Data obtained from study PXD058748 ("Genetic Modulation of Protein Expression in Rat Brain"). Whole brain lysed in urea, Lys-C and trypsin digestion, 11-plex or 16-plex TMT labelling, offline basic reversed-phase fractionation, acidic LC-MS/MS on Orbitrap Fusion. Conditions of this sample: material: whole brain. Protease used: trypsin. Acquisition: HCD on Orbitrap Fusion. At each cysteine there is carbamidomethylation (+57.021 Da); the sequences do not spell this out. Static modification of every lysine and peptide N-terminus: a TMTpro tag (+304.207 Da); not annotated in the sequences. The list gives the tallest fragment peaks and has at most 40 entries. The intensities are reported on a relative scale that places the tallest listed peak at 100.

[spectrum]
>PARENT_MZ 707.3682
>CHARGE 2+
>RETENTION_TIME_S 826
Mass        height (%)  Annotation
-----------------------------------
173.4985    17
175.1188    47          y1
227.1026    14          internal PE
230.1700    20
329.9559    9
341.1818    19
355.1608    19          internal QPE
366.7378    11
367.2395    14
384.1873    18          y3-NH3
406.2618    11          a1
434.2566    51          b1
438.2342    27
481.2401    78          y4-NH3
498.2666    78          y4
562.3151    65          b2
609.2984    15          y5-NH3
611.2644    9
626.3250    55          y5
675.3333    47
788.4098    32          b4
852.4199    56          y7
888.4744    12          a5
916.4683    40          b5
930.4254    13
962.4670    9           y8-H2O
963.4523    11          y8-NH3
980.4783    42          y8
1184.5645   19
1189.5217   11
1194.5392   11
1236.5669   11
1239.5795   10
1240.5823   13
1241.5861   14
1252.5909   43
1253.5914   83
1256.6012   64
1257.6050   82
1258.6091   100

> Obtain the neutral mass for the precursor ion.
1412.722 Da = 2 × (m/z − 1.00728).

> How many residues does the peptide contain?
It has 9 residues.

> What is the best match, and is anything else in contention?
- EQPEQPPER	0.99

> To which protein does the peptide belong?
Opioid growth factor receptor-like protein 1 (Ogfrl1, Q4KLH3), residues 49 to 57.

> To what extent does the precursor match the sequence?
We calculate m/z 707.3683, so the error is -0.1 ppm.

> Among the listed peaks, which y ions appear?
y1, y4, y5, y7 and y8.

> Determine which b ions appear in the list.
b1, b2, b4 and b5.